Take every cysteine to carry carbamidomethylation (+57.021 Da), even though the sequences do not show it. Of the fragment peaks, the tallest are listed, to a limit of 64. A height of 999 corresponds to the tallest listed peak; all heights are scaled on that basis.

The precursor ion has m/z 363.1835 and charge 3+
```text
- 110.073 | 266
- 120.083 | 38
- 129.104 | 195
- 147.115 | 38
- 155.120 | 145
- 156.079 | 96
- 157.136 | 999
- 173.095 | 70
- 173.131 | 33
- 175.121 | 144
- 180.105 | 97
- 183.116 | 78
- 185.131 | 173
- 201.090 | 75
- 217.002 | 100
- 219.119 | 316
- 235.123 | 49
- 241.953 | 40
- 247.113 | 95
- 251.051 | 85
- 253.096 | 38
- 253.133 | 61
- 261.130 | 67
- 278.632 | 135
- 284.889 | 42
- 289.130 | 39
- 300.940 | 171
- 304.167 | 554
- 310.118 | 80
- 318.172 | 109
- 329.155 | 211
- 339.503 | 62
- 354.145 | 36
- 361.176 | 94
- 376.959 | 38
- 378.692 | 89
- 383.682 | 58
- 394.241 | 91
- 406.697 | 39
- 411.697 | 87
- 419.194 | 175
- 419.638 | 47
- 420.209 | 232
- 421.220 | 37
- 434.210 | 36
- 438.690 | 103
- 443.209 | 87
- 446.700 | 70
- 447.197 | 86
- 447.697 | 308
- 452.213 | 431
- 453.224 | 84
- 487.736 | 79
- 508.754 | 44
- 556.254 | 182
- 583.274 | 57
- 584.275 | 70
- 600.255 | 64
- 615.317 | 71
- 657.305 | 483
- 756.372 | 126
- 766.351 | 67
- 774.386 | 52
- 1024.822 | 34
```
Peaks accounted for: y1 (175.121); y2 (304.167); y3 (419.194); y4 (556.254); y4++ (278.632); y5 (657.305); y5++ (329.155); y6 (756.372); y6++ (378.692); y7++ (452.213); y8++ (508.754); y8+++ (339.503); b2 (185.131); y7-CH4SO++ (420.209); y7-H2O++ (443.209); b7-H2O++ (383.682); a2 (157.136); int M(ox)V-CO (219.119); int M(ox)V (247.113); int HD (253.096); int IM(ox) (261.130); int THD (354.145); Imm-H (110.073)
Suggested sequence: AIM(ox)VTHDER, near certain
Mods: oxidation on M3 | Monoisotopic mass: 1086.5128 Da | Precursor error: +14.6 ppm | Source protein: ABC transporter ATP-binding protein (BTBSAS_10224, A0A1D2KCC4) | Location: 195-203 | Precursor neutral mass: 1086.529 Da | Order not fixed by the main ion series: none

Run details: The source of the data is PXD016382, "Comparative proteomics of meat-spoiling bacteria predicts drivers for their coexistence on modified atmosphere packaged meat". Sample details: material: bacterial cells; medium: meat simulation medium; time: exponential growth phase. Protein digestion was performed with trypsin. Mass spectrometer Q Exactive HF-X, fragmentation HCD.